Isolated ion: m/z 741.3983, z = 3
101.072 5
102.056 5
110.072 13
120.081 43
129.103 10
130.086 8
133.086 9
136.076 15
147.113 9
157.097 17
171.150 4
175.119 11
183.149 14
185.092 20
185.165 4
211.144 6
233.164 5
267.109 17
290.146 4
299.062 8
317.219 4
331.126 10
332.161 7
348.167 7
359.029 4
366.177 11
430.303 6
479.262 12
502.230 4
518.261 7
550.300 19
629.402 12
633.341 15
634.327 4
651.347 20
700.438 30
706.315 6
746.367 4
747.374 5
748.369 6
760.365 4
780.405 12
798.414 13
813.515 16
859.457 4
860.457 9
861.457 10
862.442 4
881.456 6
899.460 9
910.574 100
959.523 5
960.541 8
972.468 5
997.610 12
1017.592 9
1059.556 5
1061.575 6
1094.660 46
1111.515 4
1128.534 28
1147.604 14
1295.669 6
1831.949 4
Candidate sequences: {"HEVLATFTNDPSPLAAQLGIK": "almost certain, 99%"}
Explained intensity: 74%
Backbone bonds with an ion: 16 of 20
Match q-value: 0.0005
Taxon: Trypanosoma brucei
Neutral mass: 2221.173 Da
Fragment assignments: {"imm. Q": 101.072, "imm. E": 102.056, "imm. H": 110.072, "imm. F": 120.081, "y1-H2O": 129.103, "y1-NH3": 130.086, "y1": 147.113, "int. PS-CO": 157.097, "int. PL-CO": 183.149, "int. PS": 185.092, "int. PL": 211.144, "b2": 267.109, "y3": 317.219, "int. TND": 331.126, "b3-H2O": 348.167, "b3": 366.177, "y4": 430.303, "b4": 479.262, "b5": 550.300, "y6": 629.402, "b6-H2O": 633.341, "b6": 651.347, "y7": 700.438, "b7-H2O": 780.405, "b7": 798.414, "y8": 813.515, "b8-H2O": 881.456, "b8": 899.460, "y9": 910.574, "y10": 997.610, "y11": 1094.660, "b10-NH3": 1111.515, "b10": 1128.534}

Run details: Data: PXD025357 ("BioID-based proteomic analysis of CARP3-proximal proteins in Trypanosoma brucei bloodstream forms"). Source organism: Trypanosoma brucei. The sample: material: cells; time: bloodstream form. Proteins were cut into peptides with trypsin. Note that the instrument was Q Exactive. The software merged each recognised isotope cluster into one peak at charge 1.